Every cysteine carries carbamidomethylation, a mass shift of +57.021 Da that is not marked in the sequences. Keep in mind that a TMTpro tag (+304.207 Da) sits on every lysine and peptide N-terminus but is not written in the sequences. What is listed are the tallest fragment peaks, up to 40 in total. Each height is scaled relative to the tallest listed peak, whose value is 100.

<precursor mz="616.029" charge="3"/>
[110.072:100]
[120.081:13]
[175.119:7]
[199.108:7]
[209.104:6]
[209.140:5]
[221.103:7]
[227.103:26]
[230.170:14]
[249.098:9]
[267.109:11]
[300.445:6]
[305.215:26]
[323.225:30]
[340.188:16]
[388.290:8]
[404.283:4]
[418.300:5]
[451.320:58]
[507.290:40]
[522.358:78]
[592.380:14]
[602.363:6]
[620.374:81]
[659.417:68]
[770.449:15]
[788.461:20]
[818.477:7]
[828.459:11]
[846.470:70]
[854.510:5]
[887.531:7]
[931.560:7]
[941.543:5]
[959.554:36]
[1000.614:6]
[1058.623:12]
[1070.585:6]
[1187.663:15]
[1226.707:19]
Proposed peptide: W[+15.9949]LPELVEHAK, highly likely
Modified residues: oxidation on W1 | Formula: C74[13C]14H138N16[15N]4O22 | Monoisotopic mass: 1845.0646 Da | Matched intensity: 88% | Bonds covered: 8 of 9 | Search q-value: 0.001 | Protein's organism: Homo sapiens
Marked peaks: 451.320 y1, 522.358 y2, 659.417 y3, 788.461 y4, 887.531 y5, 1000.614 y6, 1226.707 y8, 507.290 b1, 620.374 b2, 846.470 b4, 959.554 b5, 1058.623 b6, 1187.663 b7, 770.449 y4-H2O, 602.363 b2-H2O, 828.459 b4-H2O, 941.543 b5-H2O, 592.380 a2, 818.477 a4, 931.560 a5, 199.108 int. PE-CO, 209.104 int. HA, 227.103 int. PE, 249.098 int. EH-H2O, 267.109 int. EH, 340.188 int. LPE, 110.072 imm(H), 305.215 whole tag

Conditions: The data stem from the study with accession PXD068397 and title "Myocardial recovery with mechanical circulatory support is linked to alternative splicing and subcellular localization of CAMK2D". Biological source: Homo sapiens. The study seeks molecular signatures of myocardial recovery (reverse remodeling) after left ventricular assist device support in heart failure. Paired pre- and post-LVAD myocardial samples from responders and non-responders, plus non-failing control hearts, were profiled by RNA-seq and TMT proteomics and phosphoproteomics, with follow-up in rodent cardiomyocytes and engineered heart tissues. The digestion used trypsin. Instrument for these spectra: Q Exactive HF-X. Processing: isotope clusters collapsed and converted to charge 1; other peaks left as measured.